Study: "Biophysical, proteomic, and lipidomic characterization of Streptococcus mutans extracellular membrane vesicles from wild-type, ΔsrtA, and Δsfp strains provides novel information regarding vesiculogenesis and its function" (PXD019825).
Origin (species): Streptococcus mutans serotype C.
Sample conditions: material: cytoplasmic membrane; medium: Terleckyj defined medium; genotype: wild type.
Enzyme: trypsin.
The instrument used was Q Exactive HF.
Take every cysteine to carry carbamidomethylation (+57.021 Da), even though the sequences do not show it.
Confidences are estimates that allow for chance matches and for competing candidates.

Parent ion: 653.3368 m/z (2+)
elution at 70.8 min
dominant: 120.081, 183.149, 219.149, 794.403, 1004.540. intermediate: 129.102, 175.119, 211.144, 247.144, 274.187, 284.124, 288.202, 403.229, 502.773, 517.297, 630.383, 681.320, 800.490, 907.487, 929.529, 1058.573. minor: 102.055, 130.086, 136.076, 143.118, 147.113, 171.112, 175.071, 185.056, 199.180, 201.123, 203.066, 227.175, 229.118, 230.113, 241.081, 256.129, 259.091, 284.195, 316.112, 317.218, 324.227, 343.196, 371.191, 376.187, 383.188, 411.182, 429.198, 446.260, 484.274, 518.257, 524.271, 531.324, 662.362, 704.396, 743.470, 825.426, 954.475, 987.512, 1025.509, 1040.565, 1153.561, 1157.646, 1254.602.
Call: DSVPIIYDEVR - almost certain
Molecular formula: C58H92N14O20 | Monoisotopic mass: 1304.6612 Da | Precursor mass error: -1.7 ppm | Explained intensity: 56% | Bond coverage: 9 of 10 | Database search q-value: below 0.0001 | Measured neutral mass: 1304.659 Da
Matched peaks: 1004.540 (y8), 794.403 (y6), 183.149 (PI-CO internal), 681.320 (y5), 211.144 (PI internal), 907.487 (y7), 403.229 (y3), 274.187 (y2), 284.124 (b3-H2O), 502.773 (y8++), 175.119 (y1), 203.066 (b2), 324.227 (PII internal), 136.076 (Y immonium), 185.056 (b2-H2O), 518.257 (y4), 175.071 (a2), 229.118 (EV internal), 199.180 (II-CO internal), 201.123 (EV-CO internal), 987.512 (y8-NH3), 102.055 (E immonium), 227.175 (II internal)